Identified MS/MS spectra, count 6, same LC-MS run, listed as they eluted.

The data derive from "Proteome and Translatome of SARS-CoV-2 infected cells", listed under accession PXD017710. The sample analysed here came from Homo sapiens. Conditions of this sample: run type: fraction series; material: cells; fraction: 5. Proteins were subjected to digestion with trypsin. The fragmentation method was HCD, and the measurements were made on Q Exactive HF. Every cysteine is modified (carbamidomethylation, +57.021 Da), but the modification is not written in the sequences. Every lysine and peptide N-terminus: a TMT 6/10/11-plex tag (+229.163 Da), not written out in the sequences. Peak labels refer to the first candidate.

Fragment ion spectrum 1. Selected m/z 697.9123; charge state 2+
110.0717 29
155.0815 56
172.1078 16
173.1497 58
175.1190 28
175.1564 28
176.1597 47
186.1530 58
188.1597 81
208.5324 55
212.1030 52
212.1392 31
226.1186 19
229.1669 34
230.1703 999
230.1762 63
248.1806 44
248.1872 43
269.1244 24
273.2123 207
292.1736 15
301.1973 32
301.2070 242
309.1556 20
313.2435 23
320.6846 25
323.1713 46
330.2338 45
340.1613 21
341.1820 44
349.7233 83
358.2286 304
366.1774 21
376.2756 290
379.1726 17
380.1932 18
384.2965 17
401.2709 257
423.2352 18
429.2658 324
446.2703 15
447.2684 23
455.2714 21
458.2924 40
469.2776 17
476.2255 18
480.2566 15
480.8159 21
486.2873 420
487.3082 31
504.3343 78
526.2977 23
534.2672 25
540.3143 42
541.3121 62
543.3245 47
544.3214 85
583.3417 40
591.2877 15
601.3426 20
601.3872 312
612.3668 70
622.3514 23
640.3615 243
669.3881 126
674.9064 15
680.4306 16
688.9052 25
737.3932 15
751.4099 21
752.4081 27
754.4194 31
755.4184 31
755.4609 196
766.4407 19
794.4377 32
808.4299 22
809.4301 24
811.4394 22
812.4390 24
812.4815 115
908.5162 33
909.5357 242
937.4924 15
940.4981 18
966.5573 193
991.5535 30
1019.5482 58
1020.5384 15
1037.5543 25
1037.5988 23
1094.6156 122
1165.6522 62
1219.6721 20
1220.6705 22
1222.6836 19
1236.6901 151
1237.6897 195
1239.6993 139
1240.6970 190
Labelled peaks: 376.2756 = y1 +K, 504.3343 = y2 +Q, 601.3872 = y3 +P, 755.4609 = y5 +GP, 812.4815 = y6 +G, 909.5357 = y7 +P, 455.2714 = y7^2+, 966.5573 = y8 +G, 1037.5988 = y9 +A, 1094.6156 = y10 +G, 301.2070 = b1 +A, 358.2286 = b2 +G, 429.2658 = b3 +A, 486.2873 = b4 +G, 583.3417 = b5 +P, 640.3615 = b6 +G, 794.4377 = b8 +GP, 1019.5482 = b10 +PQ, 487.3082 = y2-NH3, 680.4306 = y4-H2O, 622.3514 = b6-H2O, 273.2123 = a1, 330.2338 = a2, 401.2709 = a3, 458.2924 = a4, 612.3668 = a6, 766.4407 = a8, 991.5535 = a10, 688.9052 = parent-H2O^2+, 155.0815 = int. GP, 212.1030 = int. GPG, 226.1186 = int. PQ, 269.1244 = int. GPGG, 309.1556 = int. PGGP, 323.1713 = int. PPQ, 380.1932 = int. GPPQ, 534.2672 = int. PGGPPQ, 230.1703 = tag ion
Putative peptide: AGAGPGGPPQK
Probability correct: 0.99

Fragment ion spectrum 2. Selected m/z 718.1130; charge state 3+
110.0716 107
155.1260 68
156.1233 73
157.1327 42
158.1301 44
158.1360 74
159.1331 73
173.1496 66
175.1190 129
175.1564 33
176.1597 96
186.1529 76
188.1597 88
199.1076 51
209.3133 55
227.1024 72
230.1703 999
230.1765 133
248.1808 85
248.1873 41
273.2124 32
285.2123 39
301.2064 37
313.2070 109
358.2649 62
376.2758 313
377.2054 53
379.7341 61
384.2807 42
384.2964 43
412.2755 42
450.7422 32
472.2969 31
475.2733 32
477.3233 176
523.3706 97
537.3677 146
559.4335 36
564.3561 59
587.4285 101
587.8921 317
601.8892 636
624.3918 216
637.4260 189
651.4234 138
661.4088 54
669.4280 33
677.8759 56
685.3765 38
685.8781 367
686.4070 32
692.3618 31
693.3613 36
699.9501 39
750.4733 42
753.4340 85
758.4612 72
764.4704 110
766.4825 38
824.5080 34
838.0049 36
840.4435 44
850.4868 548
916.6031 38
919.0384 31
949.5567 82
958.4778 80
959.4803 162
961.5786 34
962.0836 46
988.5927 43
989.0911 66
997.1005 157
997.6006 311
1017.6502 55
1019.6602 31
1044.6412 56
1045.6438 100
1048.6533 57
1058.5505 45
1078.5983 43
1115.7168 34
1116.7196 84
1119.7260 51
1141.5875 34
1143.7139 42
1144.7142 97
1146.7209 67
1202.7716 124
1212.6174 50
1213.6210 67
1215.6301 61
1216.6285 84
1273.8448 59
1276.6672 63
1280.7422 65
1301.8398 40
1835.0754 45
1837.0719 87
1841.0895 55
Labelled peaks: 376.2758 = y1 +K, 477.3233 = y2 +T, 624.3918 = y3 +F, 753.4340 = y4 +E, 850.4868 = y5 +P, 949.5567 = y6 +V, 1078.5983 = y7 +E, 587.4285 = b1 +K, 537.3677 = b3^2+ +KE, 1202.7716 = b4 +E, 601.8892 = b4^2+, 1301.8398 = b5 +V, 651.4234 = b5^2+, 699.9501 = b6^2+ +P, 764.4704 = b7^2+ +E, 838.0049 = b8^2+ +F, 358.2649 = y1-H2O, 559.4335 = a1, 1273.8448 = a5, 230.1703 = tag ion
Putative peptide: KKEEVPEFTK isolated at M+1
Probability correct: 0.99

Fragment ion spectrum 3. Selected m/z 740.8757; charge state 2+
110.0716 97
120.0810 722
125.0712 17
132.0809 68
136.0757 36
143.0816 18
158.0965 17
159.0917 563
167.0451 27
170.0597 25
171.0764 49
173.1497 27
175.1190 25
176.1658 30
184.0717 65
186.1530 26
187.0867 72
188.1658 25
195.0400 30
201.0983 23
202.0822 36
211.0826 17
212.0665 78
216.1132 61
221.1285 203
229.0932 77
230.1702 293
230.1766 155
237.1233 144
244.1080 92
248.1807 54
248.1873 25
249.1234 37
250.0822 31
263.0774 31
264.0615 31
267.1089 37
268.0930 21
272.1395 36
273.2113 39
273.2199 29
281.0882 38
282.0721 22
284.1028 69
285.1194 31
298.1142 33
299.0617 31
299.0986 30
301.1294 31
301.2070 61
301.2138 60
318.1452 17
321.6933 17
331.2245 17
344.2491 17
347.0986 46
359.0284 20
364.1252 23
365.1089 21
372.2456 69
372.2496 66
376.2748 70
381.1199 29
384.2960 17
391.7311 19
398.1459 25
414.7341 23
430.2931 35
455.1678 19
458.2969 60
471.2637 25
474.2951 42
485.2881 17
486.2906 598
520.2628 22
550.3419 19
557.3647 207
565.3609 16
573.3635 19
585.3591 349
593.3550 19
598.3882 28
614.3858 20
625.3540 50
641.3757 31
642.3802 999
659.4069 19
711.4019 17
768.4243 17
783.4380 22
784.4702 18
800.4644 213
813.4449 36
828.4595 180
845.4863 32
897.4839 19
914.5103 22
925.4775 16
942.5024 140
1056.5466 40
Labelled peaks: 237.1233 = y2 +FA, 301.2070 = b1 +A, 372.2456 = b2 +A, 486.2906 = b3 +N, 585.3591 = b4 +V, 642.3802 = b5 +G, 828.4595 = b6 +W, 942.5024 = b7 +N, 1056.5466 = b8 +N, 625.3540 = b5-NH3, 925.4775 = b7-NH3, 273.2113 = a1, 344.2491 = a2, 458.2969 = a3, 557.3647 = a4, 614.3858 = a5, 800.4644 = a6, 914.5103 = a7, 184.0717 = int. NS-H2O, 201.0983 = int. NN-CO, 202.0822 = int. NS, 216.1132 = int. GW-CO, 221.1285 = int. TF-CO, 229.0932 = int. NN, 244.1080 = int. GW, 249.1234 = int. TF, 301.1294 = int. WN, 120.0810 = F immonium, 159.0917 = W immonium, 230.1702 = tag ion
Putative peptide: AANVGWNNSTFA
Probability correct: 0.99

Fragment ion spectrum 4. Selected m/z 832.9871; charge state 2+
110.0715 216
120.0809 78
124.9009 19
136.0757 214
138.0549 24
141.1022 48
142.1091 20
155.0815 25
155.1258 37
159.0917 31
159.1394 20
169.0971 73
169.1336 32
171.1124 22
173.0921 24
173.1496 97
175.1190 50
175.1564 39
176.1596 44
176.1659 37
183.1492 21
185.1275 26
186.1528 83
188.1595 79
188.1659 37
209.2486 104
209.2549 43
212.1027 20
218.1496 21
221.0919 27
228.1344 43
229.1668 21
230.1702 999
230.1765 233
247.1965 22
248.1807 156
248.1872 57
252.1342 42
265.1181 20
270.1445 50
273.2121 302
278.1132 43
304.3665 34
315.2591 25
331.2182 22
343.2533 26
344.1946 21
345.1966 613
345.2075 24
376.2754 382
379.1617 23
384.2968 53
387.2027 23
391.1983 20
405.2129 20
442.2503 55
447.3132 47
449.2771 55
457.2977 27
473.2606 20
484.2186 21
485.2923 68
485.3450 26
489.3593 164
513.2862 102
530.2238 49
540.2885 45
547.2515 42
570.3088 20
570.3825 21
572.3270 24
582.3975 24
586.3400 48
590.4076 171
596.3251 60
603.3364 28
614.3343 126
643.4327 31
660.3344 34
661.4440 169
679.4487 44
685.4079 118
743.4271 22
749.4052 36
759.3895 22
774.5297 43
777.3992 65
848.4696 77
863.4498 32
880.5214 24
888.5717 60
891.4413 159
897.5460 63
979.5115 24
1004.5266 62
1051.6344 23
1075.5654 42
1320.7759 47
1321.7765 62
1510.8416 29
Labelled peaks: 376.2754 = y1 +K, 489.3593 = y2 +L, 590.4076 = y3 +T, 661.4440 = y4 +A, 774.5297 = y5 +I, 888.5717 = y6 +N, 1051.6344 = y7 +Y, 1320.7759 = y10 +PAT, 345.1966 = b1 +D, 442.2503 = b2 +P, 513.2862 = b3 +A, 614.3343 = b4 +T, 777.3992 = b5 +Y, 891.4413 = b6 +N, 1004.5266 = b7 +I, 1075.5654 = b8 +A, 643.4327 = y4-H2O, 596.3251 = b4-H2O, 759.3895 = b5-H2O, 485.2923 = a3, 586.3400 = a4, 749.4052 = a5, 863.4498 = a6, 252.1342 = int. PAT-H2O, 270.1445 = int. PAT, 379.1617 = int. TYN, 391.1983 = int. YNI, 547.2515 = int. PATYN, 660.3344 = int. PATYNI, 136.0757 = Y immonium, 230.1702 = tag ion, 1321.7765 = y10 isotope
Putative peptide: DPATYNIATLK
Probability correct: 0.99

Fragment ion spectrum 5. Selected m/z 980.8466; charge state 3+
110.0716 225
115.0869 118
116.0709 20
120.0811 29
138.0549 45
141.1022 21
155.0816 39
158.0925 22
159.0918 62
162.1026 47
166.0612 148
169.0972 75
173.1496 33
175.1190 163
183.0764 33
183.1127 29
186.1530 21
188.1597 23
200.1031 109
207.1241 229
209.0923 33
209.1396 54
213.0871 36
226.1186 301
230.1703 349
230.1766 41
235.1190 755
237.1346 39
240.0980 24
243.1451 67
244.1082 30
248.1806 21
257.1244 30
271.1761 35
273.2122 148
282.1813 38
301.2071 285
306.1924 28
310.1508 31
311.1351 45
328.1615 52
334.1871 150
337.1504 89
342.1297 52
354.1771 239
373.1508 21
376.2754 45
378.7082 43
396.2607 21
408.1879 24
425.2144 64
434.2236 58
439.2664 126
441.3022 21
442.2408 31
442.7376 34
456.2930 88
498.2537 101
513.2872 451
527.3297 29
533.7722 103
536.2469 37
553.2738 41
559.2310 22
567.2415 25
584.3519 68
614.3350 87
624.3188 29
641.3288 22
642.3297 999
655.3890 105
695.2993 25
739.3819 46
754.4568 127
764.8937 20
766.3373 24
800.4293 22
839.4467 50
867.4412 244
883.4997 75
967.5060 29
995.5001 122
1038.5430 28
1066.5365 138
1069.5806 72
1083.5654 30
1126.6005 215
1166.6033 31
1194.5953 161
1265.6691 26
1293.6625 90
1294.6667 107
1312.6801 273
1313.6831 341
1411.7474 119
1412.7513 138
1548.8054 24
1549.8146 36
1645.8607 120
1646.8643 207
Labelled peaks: 175.1190 = y1 +R, 456.2930 = y4 +PAL, 527.3297 = y5 +A, 584.3519 = y6 +G, 655.3890 = y7 +A, 754.4568 = y8 +V, 883.4997 = y9 +E, 1069.5806 = y10 +W, 1126.6005 = y11 +G, 1312.6801 = y12 +W, 1411.7474 = y13 +V, 1548.8054 = y14 +H, 1645.8607 = y15 +P, 301.2071 = b1 +A, 513.2872 = b3 +PD, 642.3297 = b4 +E, 739.3819 = b5 +P, 867.4412 = b6 +Q, 995.5001 = b7 +Q, 1066.5365 = b8 +A, 1194.5953 = b9 +Q, 1293.6625 = b10 +V, 158.0925 = y1-NH3, 271.1761 = y2-NH3, 439.2664 = y4-NH3, 1294.6667 = y12-H2O, 624.3188 = b4-H2O, 273.2122 = a1, 614.3350 = a4, 839.4467 = a6, 967.5060 = a7, 1038.5430 = a8, 1166.6033 = a9, 1265.6691 = a10, 141.1022 = int. AP-CO, 169.0972 = int. AP, 200.1031 = int. QA, 207.1241 = int. PH-CO, 209.1396 = int. HV-CO, 213.0871 = int. PD, 226.1186 = int. PQ, 235.1190 = int. PH, 237.1346 = int. HV, 244.1082 = int. WG, 257.1244 = int. QQ, 282.1813 = int. PAL, 328.1615 = int. QQA, 334.1871 = int. VPH, 342.1297 = int. PDE, 354.1771 = int. PQQ, 373.1508 = int. GWE, 425.2144 = int. PQQA, 553.2738 = int. PQQAQ, 559.2310 = int. WGWE, 567.2415 = int. PDEPQ, 695.2993 = int. PDEPQQ, 110.0716 = H immonium, 159.0918 = W immonium, 230.1703 = tag ion, 1313.6831 = y12 isotope, 1412.7513 = y13 isotope, 1549.8146 = y14 isotope, 1646.8643 = y15 isotope
Putative peptide: APDEPQQAQVPHVWGWEVAGAPALR isolated at M+2
Probability correct: 0.99

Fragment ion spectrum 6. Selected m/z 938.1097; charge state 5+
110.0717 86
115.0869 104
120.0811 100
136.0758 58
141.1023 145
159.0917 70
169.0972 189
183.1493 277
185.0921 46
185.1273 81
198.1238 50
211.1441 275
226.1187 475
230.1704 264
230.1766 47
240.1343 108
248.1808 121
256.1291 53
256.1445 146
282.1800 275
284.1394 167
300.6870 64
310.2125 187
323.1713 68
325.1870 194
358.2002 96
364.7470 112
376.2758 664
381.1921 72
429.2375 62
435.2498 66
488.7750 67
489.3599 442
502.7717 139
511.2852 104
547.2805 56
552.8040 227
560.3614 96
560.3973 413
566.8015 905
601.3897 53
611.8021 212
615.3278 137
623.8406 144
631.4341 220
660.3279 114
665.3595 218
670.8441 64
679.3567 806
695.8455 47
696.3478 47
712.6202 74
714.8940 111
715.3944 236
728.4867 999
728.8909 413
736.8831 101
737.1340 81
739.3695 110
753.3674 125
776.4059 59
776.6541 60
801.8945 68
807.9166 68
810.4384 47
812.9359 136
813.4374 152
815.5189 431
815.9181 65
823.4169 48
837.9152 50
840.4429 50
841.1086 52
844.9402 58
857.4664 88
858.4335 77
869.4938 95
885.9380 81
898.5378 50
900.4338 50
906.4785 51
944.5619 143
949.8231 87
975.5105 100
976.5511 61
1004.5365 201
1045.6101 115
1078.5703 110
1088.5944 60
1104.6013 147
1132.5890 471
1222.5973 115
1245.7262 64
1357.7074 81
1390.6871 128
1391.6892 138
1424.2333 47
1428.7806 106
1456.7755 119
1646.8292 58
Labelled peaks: 376.2758 = y1 +K, 489.3599 = y2 +L, 560.3973 = y3 +A, 631.4341 = y4 +A, 728.4867 = y5 +P, 364.7470 = y5^2+, 815.5189 = y6 +S, 944.5619 = y7 +E, 1045.6101 = y8 +T, 1245.7262 = y10 +LS, 300.6870 = b3^2+ +VRD, 715.3944 = b4 +D, 358.2002 = b4^2+, 857.4664 = b6 +AA, 429.2375 = b6^2+, 1004.5365 = b7 +F, 502.7717 = b7^2+, 1132.5890 = b8 +Q, 566.8015 = b8^2+, 615.3278 = b9^2+ +P, 1357.7074 = b10 +Q, 679.3567 = b10^2+, 1456.7755 = b11 +V, 728.8909 = b11^2+, 812.9359 = b13^2+ +PA, 906.4785 = b23^3+, 840.4429 = b6-NH3, 670.8441 = b10-NH3^2+, 1104.6013 = a8, 1428.7806 = a11, 141.1023 = int. PA-CO, 169.0972 = int. PA, 183.1493 = int. PI-CO, 185.0921 = int. SP, 185.1273 = int. AL, 198.1238 = int. QP-CO, 211.1441 = int. PI, 226.1187 = int. QP, 240.1343 = int. PAA, 256.1291 = int. SPA, 256.1445 = int. PW-CO, 284.1394 = int. PW, 310.2125 = int. PIV, 323.1713 = int. PPQ, 325.1870 = int. PQV, 381.1921 = int. PWP, 110.0717 = H immonium, 120.0811 = F immonium, 159.0917 = W immonium, 230.1704 = tag ion, 813.4374 = b13^2+ isotope
Putative peptide: VRDDAAFQPQVPAPPQPRPPGHEEPWPIVLSTESPAALK isolated at M+3
Probability correct: 0.95
Other candidates: VRDDAAFQPQVPAPPQ(+0.98)PRPPGHEEPWPIVLSTESPAALK isolated at M+2 (confidence 0.05)
Either deamidation, or the instrument picked a heavier isotope.